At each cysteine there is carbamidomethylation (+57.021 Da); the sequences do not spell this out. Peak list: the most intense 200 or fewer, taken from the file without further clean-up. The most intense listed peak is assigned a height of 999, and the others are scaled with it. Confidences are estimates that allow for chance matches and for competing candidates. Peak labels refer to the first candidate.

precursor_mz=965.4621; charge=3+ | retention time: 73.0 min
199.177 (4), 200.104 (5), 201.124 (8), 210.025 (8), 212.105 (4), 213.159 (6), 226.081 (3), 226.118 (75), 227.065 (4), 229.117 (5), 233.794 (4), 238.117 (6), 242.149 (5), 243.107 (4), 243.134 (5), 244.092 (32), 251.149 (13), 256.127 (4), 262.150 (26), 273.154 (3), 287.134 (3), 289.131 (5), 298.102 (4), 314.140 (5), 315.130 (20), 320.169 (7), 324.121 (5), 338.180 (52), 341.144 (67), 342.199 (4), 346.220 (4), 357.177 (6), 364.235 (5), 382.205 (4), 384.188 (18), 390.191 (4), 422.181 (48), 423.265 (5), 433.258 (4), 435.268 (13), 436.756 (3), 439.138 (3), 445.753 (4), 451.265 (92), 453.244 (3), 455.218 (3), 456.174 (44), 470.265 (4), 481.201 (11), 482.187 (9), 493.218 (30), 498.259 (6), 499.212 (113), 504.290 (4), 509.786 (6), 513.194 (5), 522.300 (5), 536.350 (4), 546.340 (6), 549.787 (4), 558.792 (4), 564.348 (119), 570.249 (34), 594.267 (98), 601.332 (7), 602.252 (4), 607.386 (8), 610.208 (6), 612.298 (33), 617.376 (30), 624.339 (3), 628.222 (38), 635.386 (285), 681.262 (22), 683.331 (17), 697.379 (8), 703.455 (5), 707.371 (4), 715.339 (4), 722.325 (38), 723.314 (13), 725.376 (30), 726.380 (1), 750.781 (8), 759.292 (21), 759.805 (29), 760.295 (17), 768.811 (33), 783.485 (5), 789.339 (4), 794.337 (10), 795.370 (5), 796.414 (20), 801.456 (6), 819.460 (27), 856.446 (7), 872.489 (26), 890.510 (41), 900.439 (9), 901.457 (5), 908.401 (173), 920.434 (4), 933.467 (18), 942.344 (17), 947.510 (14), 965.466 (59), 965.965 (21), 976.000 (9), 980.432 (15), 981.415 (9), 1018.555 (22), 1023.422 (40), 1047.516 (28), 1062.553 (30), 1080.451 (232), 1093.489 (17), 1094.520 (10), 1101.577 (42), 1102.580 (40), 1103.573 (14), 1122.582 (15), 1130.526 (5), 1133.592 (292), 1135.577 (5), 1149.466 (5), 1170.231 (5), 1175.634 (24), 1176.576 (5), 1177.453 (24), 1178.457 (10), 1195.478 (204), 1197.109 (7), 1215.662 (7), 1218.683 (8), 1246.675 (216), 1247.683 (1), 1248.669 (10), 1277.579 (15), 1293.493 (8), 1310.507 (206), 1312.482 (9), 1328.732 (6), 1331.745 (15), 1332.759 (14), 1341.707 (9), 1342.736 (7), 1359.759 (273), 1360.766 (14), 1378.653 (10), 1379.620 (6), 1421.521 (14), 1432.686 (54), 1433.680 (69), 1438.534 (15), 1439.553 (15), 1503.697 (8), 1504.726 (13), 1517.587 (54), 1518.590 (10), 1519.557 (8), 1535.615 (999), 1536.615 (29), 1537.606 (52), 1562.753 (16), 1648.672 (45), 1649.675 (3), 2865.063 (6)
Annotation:
AQ internal: 200.104
b2: 201.124
PQ internal: 226.118
DL internal: 229.117
APS-H2O internal: 238.117
QD internal: 244.092
IH internal: 251.149
APS internal: 256.127
y2: 262.150
SAQ internal: 287.134
AQD internal: 315.130
b3-H2O: 320.169
b3: 338.180
PQD internal: 341.144
DLL internal: 342.199
QDL internal: 357.177
IHL internal: 364.235
PSAQ internal: 384.188
y3: 422.181
b4-H2O: 433.258
HLLA internal: 435.268
b9-H2O^2: 436.756
b9^2: 445.753
b4: 451.265
PQDN[Deamidated] internal: 456.174
y4: 493.218
PSAQD internal: 499.212
b10^2: 509.786
PQDN[Deamidated]G internal: 513.194
a5: 536.350
b5-H2O: 546.340
b11-NH3^2: 558.792
b5: 564.348
y5: 594.267
PSAQDL internal: 612.298
b6-H2O: 617.376
PQDN[Deamidated]GD internal: 628.222
b6: 635.386
y6: 722.325
b8-H2O: 801.456
b9-H2O: 872.489
b9: 890.510
y7: 908.401
p^3: 965.466
y8: 1023.422
y9: 1080.451
b11: 1133.592
y10: 1195.478
a12: 1218.683
b12: 1246.675
b12+i: 1247.683
y11: 1310.507
b13-NH3: 1342.736
b13: 1359.759
b13+i: 1360.766
y13: 1535.615
y13+i: 1536.615
y13+2i: 1537.606
Proposed peptides:
1) SIHLLAPSAQDLLPQDN[Deamidated]GDWQTACSR - firm
Chemical formula: C123H192N36O43S; Error: -0.7 ppm; Matched intensity: 76%; Cleavages seen: 20 of 25; Observed mass: 2893.364 Da

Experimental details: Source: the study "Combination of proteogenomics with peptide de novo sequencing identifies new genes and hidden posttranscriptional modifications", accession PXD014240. This one is from Sordaria macrospora. Sample details: strain: R19027 (wild type); genotype: wild type; genome: PRJNA391581; material: mycelium; time: 7 days; medium: BMM liquid medium; method: trypsin digestion, pH 8. Digestion protease: trypsin.